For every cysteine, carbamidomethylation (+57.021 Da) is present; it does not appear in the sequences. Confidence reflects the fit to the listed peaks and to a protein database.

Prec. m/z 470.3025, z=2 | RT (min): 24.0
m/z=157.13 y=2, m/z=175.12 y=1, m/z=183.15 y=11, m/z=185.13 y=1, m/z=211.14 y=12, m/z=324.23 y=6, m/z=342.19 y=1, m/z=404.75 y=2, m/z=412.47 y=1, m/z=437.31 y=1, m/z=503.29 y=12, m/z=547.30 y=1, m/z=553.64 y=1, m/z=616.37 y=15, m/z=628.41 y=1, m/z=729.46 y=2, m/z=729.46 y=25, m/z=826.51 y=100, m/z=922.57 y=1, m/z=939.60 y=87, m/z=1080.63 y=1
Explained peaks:
175.12: y1 +R
503.29: y4 +NTL
616.37: y5 +L
729.46: y6 +L
826.51: y7 +P
211.14: b2 +IP
324.23: b3 +L
437.31: b4 +L
404.75: y7-18^2
183.15: a2
939.60: prec
Proposed peptide: IPLLNTLR
Confidence in the match: almost certain
Elemental formula: C43H78N12O11 | Calculated monoisotopic mass: 938.5913 Da | Error: -0.9 ppm | Intensity explained: 95% | Bond coverage: 5 of 7 | Precursor neutral mass: 938.590 Da | Stretches of unproven order: N5-L7

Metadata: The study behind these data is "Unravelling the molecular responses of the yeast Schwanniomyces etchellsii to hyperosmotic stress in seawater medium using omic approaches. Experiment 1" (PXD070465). Conditions of this sample: organism: Schwanniomyces etchellsii; strain: CECT 11406; material: yeast cells. Protease: trypsin. The spectra were recorded on TripleTOF 6600+.